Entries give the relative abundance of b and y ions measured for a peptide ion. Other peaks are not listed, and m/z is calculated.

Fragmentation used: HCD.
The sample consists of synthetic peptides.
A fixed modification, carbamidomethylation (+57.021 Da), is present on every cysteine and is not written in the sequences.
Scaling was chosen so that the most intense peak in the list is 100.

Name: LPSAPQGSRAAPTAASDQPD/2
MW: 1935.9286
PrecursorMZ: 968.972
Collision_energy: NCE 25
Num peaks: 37
134.045 2 y1
211.144 4 b2
231.098 71 y2
298.176 6 b3
359.156 10 y3
369.213 15 b4
474.183 2 y4
561.215 4 y5
594.325 4 b6
651.346 1 b7
653.349 3 b14++
688.868 7 b15++
703.289 2 y7
732.384 4 b16++
784.869 16 y16++
789.897 28 b17++
820.387 5 y17++
853.926 100 b18++
863.903 3 y18++
894.479 3 b9
901.390 20 y9
902.453 7 b19++
912.430 18 y19++
965.516 5 b10
972.427 3 y10
1036.553 30 b11
1199.565 1 y12
1234.654 4 b13
1286.597 1 y13
1305.691 8 b14
1343.619 3 y14
1376.728 10 b15
1463.760 4 b16
1568.730 12 y16
1578.787 12 b17
1706.846 17 b18
1726.799 2 y18

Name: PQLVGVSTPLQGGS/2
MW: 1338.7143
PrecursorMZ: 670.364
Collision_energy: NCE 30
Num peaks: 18
106.050 11 y1
163.071 8 y2
220.093 6 y3
226.119 41 b2
339.203 100 b3
348.151 27 y4
438.271 38 b4
461.235 4 y5
495.293 26 b5
558.288 91 y6
594.361 49 b6
659.336 11 y7
681.393 9 b7
782.441 20 b8
845.436 4 y9
902.458 3 y10
992.578 10 b10
1120.636 5 b11

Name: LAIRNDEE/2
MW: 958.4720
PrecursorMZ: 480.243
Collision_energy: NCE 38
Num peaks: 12
148.060 50 y1
185.128 37 b2
277.103 1 y2
342.195 1 b6++
454.314 10 b4
506.173 2 y4
568.357 6 b5
662.274 29 y5
683.383 84 b6
775.358 96 y6
812.426 14 b7
846.395 100 y7

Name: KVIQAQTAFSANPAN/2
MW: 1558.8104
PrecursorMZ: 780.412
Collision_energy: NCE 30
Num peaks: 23
133.061 4 y1
204.098 8 y2
228.171 1 b2
301.151 100 y3
341.255 4 b3
415.194 11 y4
420.751 2 b8++
469.313 3 b4
494.285 3 b9++
537.801 5 b10++
540.350 5 b5
573.263 2 y6
630.341 5 b12++
668.409 7 b6
678.867 6 b13++
720.331 3 y7
769.457 6 b7
791.368 2 y8
840.494 13 b8
987.562 16 b9
1074.594 6 b10
1145.631 11 b11
1259.674 47 b12

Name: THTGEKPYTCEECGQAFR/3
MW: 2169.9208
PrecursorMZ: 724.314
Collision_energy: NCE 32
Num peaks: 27
175.119 13 y1
239.114 100 b2
322.187 8 y2
340.162 12 b3
369.671 4 y6++
376.190 4 b7++
393.224 10 y3
457.722 3 b8++
521.283 4 y4
526.226 6 b5
578.305 26 y5
578.729 3 y9++
652.782 3 b11++
654.321 5 b6
738.335 32 y6
759.311 17 y12++
797.319 3 b13++
823.359 18 y13++
867.378 29 y7
914.437 3 b8
916.391 19 y15++
966.914 47 y16++
996.420 24 y8
1156.451 25 y9
1257.499 21 y10
1420.562 8 y11
1517.615 54 y12

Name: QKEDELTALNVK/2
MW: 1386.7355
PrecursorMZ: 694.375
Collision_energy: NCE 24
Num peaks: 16
147.113 26 y1
246.181 13 y2
257.161 7 b2
360.224 28 y3
386.203 21 b3
473.308 15 y4
501.230 4 b4
544.345 31 y5
630.346 34 y11++
645.393 50 y6
758.477 30 y7
844.405 4 b7
887.520 27 y8
1002.547 42 y9
1131.589 100 y10
1241.637 7 b11

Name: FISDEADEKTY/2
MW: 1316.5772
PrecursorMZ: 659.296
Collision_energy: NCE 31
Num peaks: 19
182.081 26 y1
261.160 81 b2
283.129 24 y2
348.192 12 b3
411.224 41 y3
463.219 6 b4
529.220 1 y9++
540.266 24 y4
592.261 3 b5
655.293 15 y5
726.330 17 y6
778.325 3 b7
855.373 14 y7
907.368 1 b8
970.400 11 y8
1035.463 1 b9
1057.432 100 y9
1136.511 3 b10
1170.516 6 y10

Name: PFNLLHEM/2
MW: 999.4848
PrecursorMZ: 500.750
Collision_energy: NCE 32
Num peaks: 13
150.058 9 y1
245.128 29 b2
359.171 37 b3
361.703 27 b6++
416.160 100 y3
426.224 13 b7++
472.255 27 b4
529.244 19 y4
585.340 15 b5
642.328 10 y5
722.398 8 b6
756.371 39 y6
903.439 40 y7

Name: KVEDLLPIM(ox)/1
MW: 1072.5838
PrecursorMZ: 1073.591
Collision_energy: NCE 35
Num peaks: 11
166.053 29 y1
228.171 6 b2
279.137 17 y2
357.213 25 b3
376.190 100 y3
472.240 35 b4
489.274 24 y4
585.324 56 b5
698.408 96 b6
795.461 8 b7
908.545 8 b8